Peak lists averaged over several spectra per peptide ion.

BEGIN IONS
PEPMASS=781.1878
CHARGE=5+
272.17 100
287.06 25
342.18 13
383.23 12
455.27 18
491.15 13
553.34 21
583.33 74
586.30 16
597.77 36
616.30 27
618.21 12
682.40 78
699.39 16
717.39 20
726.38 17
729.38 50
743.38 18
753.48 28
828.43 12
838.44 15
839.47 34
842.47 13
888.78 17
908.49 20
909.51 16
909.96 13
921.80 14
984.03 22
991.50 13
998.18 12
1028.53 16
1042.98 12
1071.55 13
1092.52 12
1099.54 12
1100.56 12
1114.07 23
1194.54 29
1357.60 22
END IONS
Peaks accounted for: 1114.07 -> y(19)(2+); 838.44 -> b(15)(2+); 888.78 -> b(24)(3+)
Best hit: ERPGVMFADM(ox)ELIGIPHTIVLGDRNLDNDDIEYK
Probability correct: 35%
Other candidates: ERPGVM(ox)FADMELIGIPHTIVLGDRNLDNDDIEYK (25%)
Same sequence; the site is what is uncertain.

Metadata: The origin of the sample is Escherichia coli. These are HCD spectra.